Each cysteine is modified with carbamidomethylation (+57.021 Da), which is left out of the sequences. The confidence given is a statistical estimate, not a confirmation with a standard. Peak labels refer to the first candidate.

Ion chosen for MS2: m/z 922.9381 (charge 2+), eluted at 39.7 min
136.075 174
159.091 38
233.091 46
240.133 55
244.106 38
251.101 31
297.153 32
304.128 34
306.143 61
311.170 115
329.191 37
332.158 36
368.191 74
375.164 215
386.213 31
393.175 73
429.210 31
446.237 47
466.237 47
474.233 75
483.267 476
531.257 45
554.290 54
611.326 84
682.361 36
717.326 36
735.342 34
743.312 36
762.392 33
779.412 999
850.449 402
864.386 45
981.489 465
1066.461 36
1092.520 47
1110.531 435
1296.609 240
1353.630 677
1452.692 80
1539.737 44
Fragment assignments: 329.191: y3 +PGR, 386.213: y4 +G, 483.267: y5 +P, 611.326: y7 +GA, 682.361: y8 +A, 779.412: y9 +P, 850.449: y10 +A, 981.489: y11 +M, 1110.531: y12 +E, 1296.609: y13 +W, 1353.630: y14 +G, 1452.692: y15 +V, 1539.737: y16 +S, 306.143: b3 +AAY, 393.175: b4 +S, 735.342: b7 +VGW, 864.386: b8 +E, 1066.461: b10 +MA, 466.237: y5-NH3, 762.392: y9-NH3, 1092.520: y12-H2O, 375.164: b4-H2O, 474.233: b5-H2O, 531.257: b6-H2O, 717.326: b7-H2O, 233.091: internal-YS-H2O, 240.133: internal-APA, 244.106: internal-GW, 251.101: internal-YS, 297.153: internal-APAG, 136.075: immonium Y, 159.091: immonium W
ID: AAYSVGWEMAPAGAPGPGR [99%]
PTMs: none
Error: -3.2 ppm
Matched intensity: 92%
Species: Homo sapiens
Residues the ladder does not order: A1-Y3, G13-A14, P17-R19

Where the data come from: The origin of the sample is Homo sapiens. Ion dissociation was performed by HCD.